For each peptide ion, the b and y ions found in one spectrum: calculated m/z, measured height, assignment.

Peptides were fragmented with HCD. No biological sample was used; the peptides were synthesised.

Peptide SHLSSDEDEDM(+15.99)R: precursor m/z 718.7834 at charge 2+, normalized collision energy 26
175.119 2 y(1)
225.098 100 b(2)
322.154 24 y(2)
338.182 62 b(3)
425.214 12 b(4)
512.246 3 b(5)
566.224 7 y(4)
606.738 2 y(10) 2+
627.273 5 b(6)
675.267 16 y(11) 2+
681.251 3 y(5)
756.316 4 b(7)
810.293 7 y(6)
871.343 4 b(8)
925.320 7 y(7)
1012.352 17 y(8)
1099.384 65 y(9)
1115.412 16 b(10)
1212.469 62 y(10)

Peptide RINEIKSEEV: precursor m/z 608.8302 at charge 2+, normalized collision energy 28
118.086 6 y(1)
247.129 15 y(2)
270.192 3 b(2)
376.171 4 y(3)
377.732 1 b(6) 2+
384.235 6 b(3)
421.248 10 b(7) 2+
463.203 8 y(4)
485.769 41 b(8) 2+
513.278 39 b(4)
550.291 84 b(9) 2+
591.298 24 y(5)
626.362 100 b(5)
704.383 10 y(6)
754.457 78 b(6)
833.425 1 y(7)
841.489 15 b(7)
947.468 1 y(8)
970.532 24 b(8)
1060.552 1 y(9)
1099.574 2 b(9)

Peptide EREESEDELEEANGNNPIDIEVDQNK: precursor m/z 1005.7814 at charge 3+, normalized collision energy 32
147.113 7 y(1)
261.156 27 y(2)
286.151 5 b(2)
389.214 23 y(3)
415.194 8 b(3)
502.694 9 b(8) 2+
504.241 73 y(4)
544.236 14 b(4)
559.236 9 b(9) 2+
585.804 21 y(10) 2+
603.310 48 y(5)
623.757 8 b(10) 2+
631.268 8 b(5)
688.278 6 b(11) 2+
732.352 74 y(6)
760.311 18 b(6)
809.329 12 b(14) 2+
845.436 42 y(7)
875.338 50 b(7)
923.372 5 b(16) 2+
960.463 76 y(8)
1004.380 80 b(8)
1073.547 17 y(9)
1117.464 57 b(9)
1170.600 100 y(10)
1246.507 50 b(10)
1284.643 15 y(11)
1375.550 40 b(11)
1398.686 6 y(12)
1446.587 20 b(12)
1455.707 8 y(13)
1560.630 12 b(13)
1569.750 6 y(14)
1617.651 6 b(14)
1731.694 8 b(15)
1845.737 9 b(16)

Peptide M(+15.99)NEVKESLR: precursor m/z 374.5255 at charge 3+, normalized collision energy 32
144.605 1 y(2) 2+
175.119 52 y(1)
188.121 2 y(3) 2+
262.086 8 b(2)
288.203 20 y(2)
316.690 19 y(5) 2+
366.224 10 y(6) 2+
375.235 87 y(3)
391.128 7 b(3)
430.745 2 y(7) 2+
487.767 3 y(8) 2+
504.278 100 y(4)
632.373 34 y(5)
731.441 10 y(6)
860.484 1 y(7)

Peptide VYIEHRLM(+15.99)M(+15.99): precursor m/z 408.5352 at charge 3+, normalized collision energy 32
166.053 73 y(1)
263.139 17 b(2)
313.089 22 y(2)
360.170 50 y(5) 2+
399.716 5 b(6) 2+
424.691 22 y(6) 2+
426.173 6 y(3)
481.233 43 y(7) 2+
562.765 22 y(8) 2+
582.274 37 y(4)
719.333 69 y(5)
848.375 100 y(6)
961.459 6 y(7)

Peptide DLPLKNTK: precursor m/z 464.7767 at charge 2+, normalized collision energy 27
147.113 1 y(1)
229.118 9 b(2)
248.160 1 y(2)
326.171 1 b(3)
350.721 100 y(6) 2+
362.203 2 y(3)
407.263 10 y(7) 2+
439.255 1 b(4)
490.298 5 y(4)
603.382 5 y(5)
681.393 1 b(6)
700.435 41 y(6)
782.441 1 b(7)